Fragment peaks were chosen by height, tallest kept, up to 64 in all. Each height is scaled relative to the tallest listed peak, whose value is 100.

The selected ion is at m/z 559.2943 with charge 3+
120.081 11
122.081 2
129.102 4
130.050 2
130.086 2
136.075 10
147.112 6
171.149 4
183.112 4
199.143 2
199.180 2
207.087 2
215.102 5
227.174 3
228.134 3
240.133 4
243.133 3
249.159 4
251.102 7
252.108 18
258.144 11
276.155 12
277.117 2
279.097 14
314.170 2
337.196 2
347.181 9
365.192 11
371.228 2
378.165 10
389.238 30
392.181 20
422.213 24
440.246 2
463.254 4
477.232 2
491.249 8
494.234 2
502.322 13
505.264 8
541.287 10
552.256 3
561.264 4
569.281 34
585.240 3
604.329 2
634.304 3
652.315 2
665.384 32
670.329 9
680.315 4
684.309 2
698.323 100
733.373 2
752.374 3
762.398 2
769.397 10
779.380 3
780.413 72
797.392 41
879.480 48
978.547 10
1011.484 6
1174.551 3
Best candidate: HNIGFEVVDYILEK (prob. 99%)
Modified residues: none | Chemical formula: C78H118N18O23 | Precursor error: -0.4 ppm | Cleavages seen: 12 of 13 | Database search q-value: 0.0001 | Measured neutral mass: 1674.861 Da
Matched peaks: 698.323 is b6, 780.413 is y6, 879.480 is y7, 797.392 is b7, 569.281 is b5, 665.384 is y5, 389.238 is y3, 422.213 is b4, 392.181 is int. DYI, 252.108 is b2, 279.097 is int. DY, 502.322 is y4, 276.155 is y2, 120.081 is imm. F, 258.144 is y2-H2O, 365.192 is b3, 541.287 is a5, 769.397 is a7, 978.547 is y8, 378.165 is int. VDY, 136.075 is imm. Y, 670.329 is a6, 347.181 is b3-H2O, 491.249 is int. VDYI, 505.264 is int. DYIL, 251.102 is int. DY-CO, 147.112 is y1, 1011.484 is b9, 215.102 is int. VD, 680.315 is b6-H2O, 171.149 is int. VV-CO, 129.102 is y1-H2O, 227.174 is int. IL, 552.256 is b5-NH3, 243.133 is int. LE, 228.134 is int. NI, 779.380 is b7-H2O, 1174.551 is b10, 199.180 is int. IL-CO, 440.246 is y7++, 314.170 is int. VVD, 277.117 is int. FE, 130.086 is y1-NH3, 762.398 is y6-H2O, 477.232 is int. VVDY, 371.228 is y3-H2O, 199.143 is int. VV, 337.196 is a3

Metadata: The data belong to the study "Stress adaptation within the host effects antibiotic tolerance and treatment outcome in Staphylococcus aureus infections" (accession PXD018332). Sample origin: Staphylococcus aureus. The study asks how host-mediated stress (acidic pH, neutrophils, murine abscesses) and antibiotic treatment promote antibiotic-tolerant persisters in Staphylococcus aureus. Proteomics of insoluble protein fractions was used to link protein aggregation with dormancy and regrowth. Conditions of this sample: extract: insoluble protein fraction, trypsin digest. Protease used: trypsin. Mass spectrometer used: Q Exactive.